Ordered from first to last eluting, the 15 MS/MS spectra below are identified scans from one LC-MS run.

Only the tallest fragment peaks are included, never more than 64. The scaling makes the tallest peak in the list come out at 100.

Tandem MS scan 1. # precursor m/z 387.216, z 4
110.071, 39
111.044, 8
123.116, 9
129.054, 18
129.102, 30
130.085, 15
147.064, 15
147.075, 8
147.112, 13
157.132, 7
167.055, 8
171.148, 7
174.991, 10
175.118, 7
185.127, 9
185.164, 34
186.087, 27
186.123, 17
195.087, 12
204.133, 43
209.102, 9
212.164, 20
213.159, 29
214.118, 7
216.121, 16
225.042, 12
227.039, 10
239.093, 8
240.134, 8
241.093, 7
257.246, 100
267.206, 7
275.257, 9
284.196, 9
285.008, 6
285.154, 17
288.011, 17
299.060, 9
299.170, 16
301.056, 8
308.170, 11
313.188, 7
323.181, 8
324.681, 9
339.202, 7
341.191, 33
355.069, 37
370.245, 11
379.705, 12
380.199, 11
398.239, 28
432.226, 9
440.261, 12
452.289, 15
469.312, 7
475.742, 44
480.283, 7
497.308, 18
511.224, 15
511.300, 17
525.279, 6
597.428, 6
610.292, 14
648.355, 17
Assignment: VLANVVSSQHAVHGK 99%
Protein: tRNA N6-adenosine threonylcarbamoyltransferase (gcp, A0A0K2GC22)
Organism: Nitrospira moscoviensis
Peak assignments: 110.071 immonium H, 129.102 y(1)-H2O, 130.085 y(1)-NH3, 147.112 y(1), 185.164 a(2), 186.123 y(2)-H2O, 204.133 y(2), 213.159 b(2), 284.196 b(3), 285.154 int. ANV, 299.170 int. LAN, 308.170 int. HAV, 313.188 int. NVV, 323.181 y(3)-H2O, 324.681 y(6)²⁺, 341.191 y(3), 370.245 a(4), 380.199 y(7)-NH3²⁺, 398.239 b(4), 432.226 y(8)²⁺, 440.261 y(4), 469.312 a(5), 475.742 y(9)²⁺, 480.283 b(5)-NH3, 497.308 b(5), 511.300 y(5), 525.279 y(10)²⁺, 648.355 y(6)

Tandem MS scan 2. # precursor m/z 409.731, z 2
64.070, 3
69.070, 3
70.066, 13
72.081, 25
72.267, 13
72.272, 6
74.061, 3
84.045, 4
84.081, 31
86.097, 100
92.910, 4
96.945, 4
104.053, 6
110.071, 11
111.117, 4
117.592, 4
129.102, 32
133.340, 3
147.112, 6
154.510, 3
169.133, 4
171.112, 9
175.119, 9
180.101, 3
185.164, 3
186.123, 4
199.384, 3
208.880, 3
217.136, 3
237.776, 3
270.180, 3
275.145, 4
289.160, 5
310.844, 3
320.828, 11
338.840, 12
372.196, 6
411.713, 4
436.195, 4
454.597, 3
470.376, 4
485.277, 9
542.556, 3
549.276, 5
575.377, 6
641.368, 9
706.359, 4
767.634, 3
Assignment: IGVLM(ox)GGR 99%
Protein: D-alanine--D-alanine ligase (ddlB, A0A0K2G7W2)
Organism: Nitrospira moscoviensis
Peak assignments: 72.081 immonium V, 86.097 immonium L/I, 104.053 immonium M, 171.112 b(2), 175.119 y(1), 270.180 b(3), 275.145 y(5)²⁺, 289.160 y(3), 372.196 y(4)-CH4SO, 436.195 y(4), 485.277 y(5)-CH4SO, 549.276 y(5), 641.368 y(7)-CH4SO

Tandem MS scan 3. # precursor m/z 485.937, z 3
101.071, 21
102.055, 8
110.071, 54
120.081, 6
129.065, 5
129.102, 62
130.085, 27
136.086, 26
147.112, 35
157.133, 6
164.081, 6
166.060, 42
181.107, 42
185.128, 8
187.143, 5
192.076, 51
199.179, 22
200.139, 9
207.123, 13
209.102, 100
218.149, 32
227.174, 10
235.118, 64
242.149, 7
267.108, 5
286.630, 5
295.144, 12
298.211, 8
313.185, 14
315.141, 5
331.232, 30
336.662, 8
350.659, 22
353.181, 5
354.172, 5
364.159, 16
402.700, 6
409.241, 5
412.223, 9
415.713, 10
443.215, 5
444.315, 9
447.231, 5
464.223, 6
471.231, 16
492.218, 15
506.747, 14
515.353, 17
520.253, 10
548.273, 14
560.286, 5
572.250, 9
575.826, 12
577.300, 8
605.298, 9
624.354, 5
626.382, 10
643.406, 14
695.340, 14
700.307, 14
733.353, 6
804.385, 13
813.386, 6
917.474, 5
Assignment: AHPHEQIQAILAK 99%
Protein: Putative Helicase (C-terminal) (NITMOv2_2415, A0A0K2GCZ6)
Organism: Nitrospira moscoviensis
Peak assignments: 101.071 immonium Q, 102.055 immonium E, 110.071 immonium H, 129.102 y(1)-H2O, 130.085 y(1)-NH3, 147.112 y(1), 157.133 int. AI-CO, 181.107 a(2), 185.128 int. AI, 199.179 int. IL-CO, 200.139 y(2)-H2O, 207.123 int. HP-CO, 209.102 b(2), 218.149 y(2), 227.174 int. IL, 235.118 int. HP, 242.149 int. QI, 267.108 int. HE, 286.630 b(5)²⁺, 298.211 int. AIL, 313.185 int. IQA, 331.232 y(3), 350.659 b(6)²⁺, 364.159 int. PHE, 443.215 b(4), 444.315 y(4), 471.231 b(8)²⁺, 492.218 int. PHEQ, 506.747 b(9)²⁺, 515.353 y(5), 572.250 b(5), 575.826 y(10)²⁺, 605.298 int. PHEQI, 624.354 y(11)²⁺, 626.382 y(6)-NH3, 643.406 y(6), 700.307 b(6), 733.353 int. PHEQIQ, 813.386 b(7)

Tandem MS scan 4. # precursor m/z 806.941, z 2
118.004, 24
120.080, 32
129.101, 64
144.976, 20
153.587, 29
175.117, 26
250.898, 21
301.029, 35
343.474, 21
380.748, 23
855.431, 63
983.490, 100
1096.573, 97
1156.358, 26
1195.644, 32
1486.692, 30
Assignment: KAAFVLGAGPQTPAER 90%
Protein: Peptidase C14 caspase domain-containing protein (NITMOv2_3180, A0A0K2GFF4)
Organism: Nitrospira moscoviensis
Peak assignments: 120.080 immonium F, 175.117 y(1), 855.431 y(8), 983.490 y(10), 1096.573 y(11), 1195.644 y(12)

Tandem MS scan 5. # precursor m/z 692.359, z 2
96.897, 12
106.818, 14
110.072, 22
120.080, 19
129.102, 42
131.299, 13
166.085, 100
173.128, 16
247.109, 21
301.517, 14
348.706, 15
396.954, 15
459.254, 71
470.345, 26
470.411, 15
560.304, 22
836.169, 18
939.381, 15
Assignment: VM(ox)TSIYLTPSQK 90%
Protein: Ribbon-helix-helix protein CopG domain-containing protein (NITMOv2_1933, A0A0K2GCN0)
Organism: Nitrospira moscoviensis
Peak assignments: 129.102 y(1)-H2O, 247.109 b(2), 459.254 y(4), 560.304 y(5)

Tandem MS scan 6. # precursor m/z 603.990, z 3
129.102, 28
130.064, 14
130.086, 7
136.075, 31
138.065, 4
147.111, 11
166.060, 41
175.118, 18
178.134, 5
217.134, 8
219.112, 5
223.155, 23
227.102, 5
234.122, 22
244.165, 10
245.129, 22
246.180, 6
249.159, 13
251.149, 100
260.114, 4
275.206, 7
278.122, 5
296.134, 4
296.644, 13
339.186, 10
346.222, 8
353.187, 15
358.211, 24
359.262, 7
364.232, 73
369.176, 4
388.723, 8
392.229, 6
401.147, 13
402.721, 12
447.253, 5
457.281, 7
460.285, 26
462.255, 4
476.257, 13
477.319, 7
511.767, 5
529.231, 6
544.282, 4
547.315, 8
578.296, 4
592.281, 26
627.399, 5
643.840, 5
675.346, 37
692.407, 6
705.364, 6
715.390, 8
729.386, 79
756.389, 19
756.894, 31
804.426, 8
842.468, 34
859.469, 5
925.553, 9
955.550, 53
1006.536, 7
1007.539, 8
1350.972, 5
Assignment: KGPDGHLVFALPMGDKK 99%
Protein: NmrA-like family domain-containing protein 1 (NMRAL, A0A0K2GHQ7)
Organism: Nitrospira moscoviensis
Peak assignments: 129.102 y(1)-H2O, 130.086 y(1)-NH3, 147.111 y(1), 219.112 b(5)-H2O²⁺, 275.206 y(2), 296.644 b(6)²⁺, 353.187 b(7)²⁺, 402.721 b(8)²⁺, 447.253 y(4), 476.257 b(9)²⁺, 511.767 b(10)²⁺, 578.296 y(5), 592.281 b(6), 675.346 y(6), 705.364 b(7), 804.426 b(8), 859.469 y(8), 1006.536 y(9), 1007.539 y(9) M+1

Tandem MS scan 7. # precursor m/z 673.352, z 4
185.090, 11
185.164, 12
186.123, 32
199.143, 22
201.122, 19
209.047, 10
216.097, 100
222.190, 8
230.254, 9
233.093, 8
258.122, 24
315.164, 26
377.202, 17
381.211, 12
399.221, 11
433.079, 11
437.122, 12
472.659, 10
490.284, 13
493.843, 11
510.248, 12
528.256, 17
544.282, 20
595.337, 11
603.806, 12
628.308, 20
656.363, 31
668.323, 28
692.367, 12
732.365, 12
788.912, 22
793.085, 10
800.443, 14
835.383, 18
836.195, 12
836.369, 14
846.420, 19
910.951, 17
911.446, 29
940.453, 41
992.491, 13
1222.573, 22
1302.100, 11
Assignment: SQVVVLGKPIGSMTATEYHEYKPR 90%
Protein: Cobyric acid synthase (cobQ, A0A0K2GAR5)
Organism: Nitrospira moscoviensis
Peak assignments: 216.097 b(2), 315.164 b(3), 692.367 y(5), 835.383 y(14)²⁺, 940.453 y(16)²⁺, 992.491 y(7), 1222.573 y(9)

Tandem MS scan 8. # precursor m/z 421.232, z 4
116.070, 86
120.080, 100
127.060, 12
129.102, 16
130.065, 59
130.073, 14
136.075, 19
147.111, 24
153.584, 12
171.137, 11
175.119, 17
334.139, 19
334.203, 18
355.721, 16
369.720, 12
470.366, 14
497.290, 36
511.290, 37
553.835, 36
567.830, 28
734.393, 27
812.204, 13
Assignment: RRKPEAPWLFADVP 90%
Protein: 3-isopropylmalate dehydratase small subunit (leuD, A0A0K2GJQ3)
Organism: Nitrospira moscoviensis
Peak assignments: 116.070 y(1), 120.080 immonium F, 334.139 int. FAD, 334.203 b(5)²⁺, 369.720 b(6)²⁺, 511.290 b(8)²⁺, 567.830 b(9)²⁺, 734.393 b(12)²⁺

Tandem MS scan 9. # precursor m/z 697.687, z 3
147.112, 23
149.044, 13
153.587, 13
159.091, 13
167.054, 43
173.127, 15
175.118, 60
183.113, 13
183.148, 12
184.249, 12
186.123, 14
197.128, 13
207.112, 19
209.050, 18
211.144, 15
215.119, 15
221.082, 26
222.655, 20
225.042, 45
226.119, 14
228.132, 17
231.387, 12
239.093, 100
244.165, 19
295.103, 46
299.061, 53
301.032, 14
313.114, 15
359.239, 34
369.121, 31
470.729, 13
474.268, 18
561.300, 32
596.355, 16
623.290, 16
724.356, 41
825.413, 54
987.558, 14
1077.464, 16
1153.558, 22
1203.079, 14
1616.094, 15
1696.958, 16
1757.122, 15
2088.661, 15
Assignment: KMIDHLSDVNLTYSDLAR 90%
Protein: UDP-N-acetylglucosamine 2-epimerase (NITMOv2_3487, A0A0K2GG94)
Organism: Nitrospira moscoviensis
Peak assignments: 175.118 y(1), 359.239 y(3), 470.729 b(8)²⁺, 474.268 y(4), 561.300 y(5), 724.356 y(6), 825.413 b(7), 1153.558 b(10)

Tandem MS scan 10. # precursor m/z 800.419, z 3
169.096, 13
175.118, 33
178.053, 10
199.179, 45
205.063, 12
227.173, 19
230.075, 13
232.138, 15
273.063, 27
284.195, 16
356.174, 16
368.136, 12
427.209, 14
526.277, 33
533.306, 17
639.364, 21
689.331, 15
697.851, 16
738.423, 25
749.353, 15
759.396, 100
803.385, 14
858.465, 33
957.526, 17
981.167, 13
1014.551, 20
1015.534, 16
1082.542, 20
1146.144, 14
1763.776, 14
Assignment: AFHAVIVTNEVGM(ox)GVVPETSLGR 90%
Protein: Adenosylcobinamide kinase (cobP, A0A0K2GAN4)
Organism: Nitrospira moscoviensis
Peak assignments: 175.118 y(1), 205.063 int. GM(ox), 232.138 y(2), 284.195 int. AVI, 356.174 b(3), 427.209 b(4), 526.277 b(5), 533.306 y(5), 639.364 b(6), 738.423 b(7), 759.396 y(7), 858.465 y(8), 957.526 y(9), 1014.551 y(10), 1082.542 b(10)

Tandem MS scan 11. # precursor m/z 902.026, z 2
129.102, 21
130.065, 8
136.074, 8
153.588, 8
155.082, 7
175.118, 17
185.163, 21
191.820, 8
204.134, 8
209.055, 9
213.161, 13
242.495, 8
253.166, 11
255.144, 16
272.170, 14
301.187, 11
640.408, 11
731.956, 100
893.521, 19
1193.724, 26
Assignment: GPADIRPITIEVGVLPR 90%
Protein: Polyribonucleotide nucleotidyltransferase (pnp, A0A0K2GJQ2)
Organism: Nitrospira moscoviensis
Peak assignments: 155.082 b(2), 175.118 y(1), 185.163 int. VL-CO, 213.161 int. VL, 255.144 y(2)-NH3, 272.170 y(2), 640.408 y(6), 731.956 y(13)²⁺, 893.521 precursor-NH3²⁺, 1193.724 y(11)

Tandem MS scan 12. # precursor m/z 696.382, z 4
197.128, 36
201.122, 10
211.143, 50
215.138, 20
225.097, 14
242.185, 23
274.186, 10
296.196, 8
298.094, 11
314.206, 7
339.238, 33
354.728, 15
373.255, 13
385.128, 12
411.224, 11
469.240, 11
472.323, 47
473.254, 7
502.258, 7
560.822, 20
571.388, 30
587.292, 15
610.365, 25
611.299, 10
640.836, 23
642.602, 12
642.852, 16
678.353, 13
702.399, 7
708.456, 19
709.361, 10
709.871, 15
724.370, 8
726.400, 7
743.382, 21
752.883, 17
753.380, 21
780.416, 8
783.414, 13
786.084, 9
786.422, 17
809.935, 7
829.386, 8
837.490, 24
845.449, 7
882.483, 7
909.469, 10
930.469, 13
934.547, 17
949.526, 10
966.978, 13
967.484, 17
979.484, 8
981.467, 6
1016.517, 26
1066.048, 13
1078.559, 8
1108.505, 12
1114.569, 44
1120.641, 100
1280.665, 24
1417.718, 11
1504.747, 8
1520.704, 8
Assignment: RDPFAPVVQELQPGKADPNLPPLQR 90%
Protein: Putative Type IV pilus assembly protein PilP (NITMOv2_1245, A0A0K2G9P4)
Organism: Nitrospira moscoviensis
Peak assignments: 587.292 b(5), 610.365 y(5), 783.414 b(7), 837.490 y(7), 882.483 b(8), 934.547 y(8), 1078.559 b(20)-NH3²⁺
Probably co-isolated: TIPLKPVVDEALSHC(cam)PSVEHVVVVR [z=4] - 215.138 b(2), 274.186 y(2), 373.255 y(3), 472.323 y(4), 571.388 y(5), 1120.641 y(10)

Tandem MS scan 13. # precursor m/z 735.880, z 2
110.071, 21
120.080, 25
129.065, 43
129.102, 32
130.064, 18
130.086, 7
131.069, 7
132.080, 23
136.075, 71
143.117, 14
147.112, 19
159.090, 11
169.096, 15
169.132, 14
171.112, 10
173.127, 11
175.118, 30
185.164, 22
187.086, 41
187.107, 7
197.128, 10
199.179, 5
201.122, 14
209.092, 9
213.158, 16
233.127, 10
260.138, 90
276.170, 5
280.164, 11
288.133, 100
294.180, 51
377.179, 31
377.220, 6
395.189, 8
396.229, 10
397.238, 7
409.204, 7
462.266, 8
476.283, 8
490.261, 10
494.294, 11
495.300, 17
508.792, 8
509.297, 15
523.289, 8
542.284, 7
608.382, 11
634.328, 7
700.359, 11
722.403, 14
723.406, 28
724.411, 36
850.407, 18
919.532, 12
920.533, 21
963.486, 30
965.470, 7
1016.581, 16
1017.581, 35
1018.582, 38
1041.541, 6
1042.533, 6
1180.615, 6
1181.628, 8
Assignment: (pyro)-QPVSILDTGATVMR 90%
Peak assignments: 175.118 y(1), 209.092 b(2), 280.164 a(3), 377.179 b(4)-H2O, 395.189 b(4), 490.261 b(5)-H2O, 634.328 y(6), 850.407 y(8), 963.486 y(9), 965.470 b(10)

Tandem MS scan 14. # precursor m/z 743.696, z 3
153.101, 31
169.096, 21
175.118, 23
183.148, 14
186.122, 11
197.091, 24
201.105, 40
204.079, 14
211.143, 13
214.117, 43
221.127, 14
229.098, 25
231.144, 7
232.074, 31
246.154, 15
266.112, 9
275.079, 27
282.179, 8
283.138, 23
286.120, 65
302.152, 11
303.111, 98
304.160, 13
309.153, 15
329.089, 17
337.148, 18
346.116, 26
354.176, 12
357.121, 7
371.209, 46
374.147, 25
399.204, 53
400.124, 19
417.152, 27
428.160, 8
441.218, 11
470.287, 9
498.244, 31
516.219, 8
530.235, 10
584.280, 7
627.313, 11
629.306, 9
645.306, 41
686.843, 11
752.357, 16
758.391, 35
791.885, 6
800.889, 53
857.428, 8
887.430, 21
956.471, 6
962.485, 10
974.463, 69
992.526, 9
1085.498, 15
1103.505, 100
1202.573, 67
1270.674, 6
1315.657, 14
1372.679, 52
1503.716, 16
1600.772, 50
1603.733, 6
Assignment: VNC(cam)AALPMGLVESELFGHER 99%
Protein: Nif-specific regulatory protein NifA (nifA, A0A0K2GIZ6)
Organism: Nitrospira moscoviensis
Peak assignments: 175.118 y(1), 183.148 int. LP-CO, 186.122 a(2), 197.091 b(2)-NH3, 201.105 int. PM-CO, 204.079 int. C(cam)A-CO, 211.143 int. LP, 214.117 b(2), 229.098 int. PM, 232.074 int. C(cam)A, 275.079 int. NC(cam), 282.179 int. ALP, 286.120 int. PMG, 302.152 int. MGL, 303.111 int. C(cam)AA, 304.160 y(2), 346.116 int. NC(cam)A, 357.121 b(3)-NH3, 374.147 b(3), 399.204 int. LPMG, 417.152 int. NC(cam)AA, 428.160 b(4)-NH3, 441.218 y(3), 498.244 y(4), 516.219 b(5), 627.313 int. PMGLVE, 629.306 b(6), 645.306 y(5), 686.843 y(12)²⁺, 752.357 y(13)²⁺, 758.391 y(6), 791.885 y(14)-H2O²⁺, 800.889 y(14)²⁺, 857.428 y(15)²⁺, 887.430 y(7), 974.463 y(8), 1085.498 y(9)-H2O, 1103.505 y(9), 1202.573 y(10), 1315.657 y(11), 1372.679 y(12), 1503.716 y(13), 1600.772 y(14)

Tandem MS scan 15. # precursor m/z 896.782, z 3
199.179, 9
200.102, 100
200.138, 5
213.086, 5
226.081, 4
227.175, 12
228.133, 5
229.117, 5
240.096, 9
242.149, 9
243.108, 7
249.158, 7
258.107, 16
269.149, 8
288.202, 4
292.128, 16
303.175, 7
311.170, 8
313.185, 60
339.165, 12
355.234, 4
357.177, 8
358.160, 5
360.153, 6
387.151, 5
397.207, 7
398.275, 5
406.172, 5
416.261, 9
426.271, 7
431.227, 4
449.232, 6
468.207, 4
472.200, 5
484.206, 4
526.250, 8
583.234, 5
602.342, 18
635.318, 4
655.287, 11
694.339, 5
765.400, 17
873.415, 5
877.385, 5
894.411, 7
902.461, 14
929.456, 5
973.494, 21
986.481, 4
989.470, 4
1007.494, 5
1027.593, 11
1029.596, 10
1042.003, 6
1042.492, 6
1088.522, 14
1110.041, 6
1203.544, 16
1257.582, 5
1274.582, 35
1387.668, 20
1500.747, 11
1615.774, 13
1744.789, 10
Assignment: AQLLYQNLEDLLADDAHYWLQR 99%
Protein: Novel STAND NTPase 5 domain-containing protein (NITMOv2_0746, A0A0K2G995)
Organism: Nitrospira moscoviensis
Peak assignments: 199.179 int. LL-CO, 200.102 b(2), 200.138 int. NL-CO, 227.175 int. LL, 228.133 int. NL, 229.117 int. DL, 242.149 int. QL, 243.108 int. QN, 292.128 int. YQ, 303.175 y(2), 313.185 b(3), 339.165 int. NLE-H2O, 355.234 int. QLL, 357.177 int. NLE, 358.160 int. LED, 398.275 a(4), 406.172 int. YQN, 416.261 y(3), 426.271 b(4), 472.200 int. NLED, 602.342 y(4), 694.339 y(11)²⁺, 765.400 y(5), 902.461 y(6), 929.456 y(15)²⁺, 973.494 y(7), 986.481 y(16)²⁺, 1042.003 y(17)-NH3²⁺, 1088.522 y(8), 1203.544 y(9), 1274.582 y(10), 1387.668 y(11), 1500.747 y(12), 1615.774 y(13)

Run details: Organism(s): Nitrospira moscoviensis. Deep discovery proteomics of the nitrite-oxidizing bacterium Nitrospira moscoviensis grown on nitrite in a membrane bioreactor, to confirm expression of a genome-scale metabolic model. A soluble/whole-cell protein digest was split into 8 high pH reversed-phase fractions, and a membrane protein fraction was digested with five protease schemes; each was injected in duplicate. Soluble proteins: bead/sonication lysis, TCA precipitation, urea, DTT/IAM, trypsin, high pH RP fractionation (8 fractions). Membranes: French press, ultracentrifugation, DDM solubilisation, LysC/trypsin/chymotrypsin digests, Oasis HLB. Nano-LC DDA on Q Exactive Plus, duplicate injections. Sample conditions: run type: fraction series; strain: M-1; genome: NZ_CP011801.1; material: cells; medium: NOB mineral salts medium with nitrite; setting: membrane bioreactor, steady state; extract: soluble protein fraction, high pH reversed-phase fractionated; fraction: high pH fraction 6. Peptides were produced with trypsin as the protease.